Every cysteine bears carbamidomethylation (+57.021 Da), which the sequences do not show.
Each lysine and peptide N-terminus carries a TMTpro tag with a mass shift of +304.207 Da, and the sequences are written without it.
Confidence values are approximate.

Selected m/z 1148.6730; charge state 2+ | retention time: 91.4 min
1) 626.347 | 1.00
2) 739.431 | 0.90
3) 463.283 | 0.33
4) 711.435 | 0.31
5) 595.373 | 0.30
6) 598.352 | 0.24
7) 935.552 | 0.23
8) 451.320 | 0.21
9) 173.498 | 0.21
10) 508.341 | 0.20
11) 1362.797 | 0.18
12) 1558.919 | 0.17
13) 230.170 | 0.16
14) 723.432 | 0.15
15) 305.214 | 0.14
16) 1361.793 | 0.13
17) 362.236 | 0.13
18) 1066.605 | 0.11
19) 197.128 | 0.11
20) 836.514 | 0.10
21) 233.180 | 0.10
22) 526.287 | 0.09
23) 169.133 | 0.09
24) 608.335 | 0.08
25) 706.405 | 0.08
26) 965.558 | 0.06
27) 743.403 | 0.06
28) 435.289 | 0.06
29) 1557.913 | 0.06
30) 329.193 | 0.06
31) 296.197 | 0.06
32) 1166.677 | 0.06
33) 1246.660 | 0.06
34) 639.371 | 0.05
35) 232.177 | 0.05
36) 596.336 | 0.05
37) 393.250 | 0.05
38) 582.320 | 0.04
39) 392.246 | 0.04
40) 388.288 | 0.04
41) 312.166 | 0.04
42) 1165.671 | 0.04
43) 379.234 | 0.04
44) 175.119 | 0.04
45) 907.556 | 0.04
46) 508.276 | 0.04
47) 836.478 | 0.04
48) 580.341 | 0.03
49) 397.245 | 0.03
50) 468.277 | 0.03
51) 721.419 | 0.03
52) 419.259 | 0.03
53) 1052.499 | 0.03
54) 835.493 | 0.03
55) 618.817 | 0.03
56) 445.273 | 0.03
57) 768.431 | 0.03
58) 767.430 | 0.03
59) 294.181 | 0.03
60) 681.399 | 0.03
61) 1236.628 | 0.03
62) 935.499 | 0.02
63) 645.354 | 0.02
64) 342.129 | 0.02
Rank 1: GTYIPVPVVTELQSGK
How sure: 0.99
Molecular formula: C93[13C]14H176N20[15N]4O30
Error: -0.9 ppm
Explained intensity: 78%
Bond coverage: 14 of 15
Observed mass: 2295.331 Da
Order taken from the database: P7-V8
Assigned peaks: 169.133 internal-PV-28, 197.128 internal-PV, 294.181 internal-PVP, 296.197 internal-VPV, 305.214 cleaved tag, 362.236 b1, 393.250 internal-PVPV, 397.245 internal-PVVT, 435.289 a2, 445.273 b2-18, 451.320 y1, 463.283 b2, 508.341 y2, 526.287 internal-PVVTE, 595.373 y3, 598.352 a3, 608.335 b3-18, 626.347 b3, 639.371 internal-PVVTEL, 681.399 y10^2, 706.405 y4-17, 711.435 a4, 721.419 b4-18, 723.432 y4, 739.431 b4, 836.478 b5, 836.514 y5, 907.556 a6, 935.552 b6, 965.558 y6, 1066.605 y7, 1165.671 y8, 1361.793 y10, 1362.797 y10 M+1, 1557.913 y12

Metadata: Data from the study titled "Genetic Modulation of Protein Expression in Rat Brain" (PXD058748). The sample was obtained from Rattus norvegicus. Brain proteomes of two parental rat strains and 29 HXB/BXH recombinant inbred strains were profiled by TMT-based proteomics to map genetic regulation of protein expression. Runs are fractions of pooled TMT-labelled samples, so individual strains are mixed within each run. Sample details: material: whole brain. Proteins were proteolysed with trypsin. Spectra were acquired by HCD fragmentation; the instrument was Orbitrap Fusion.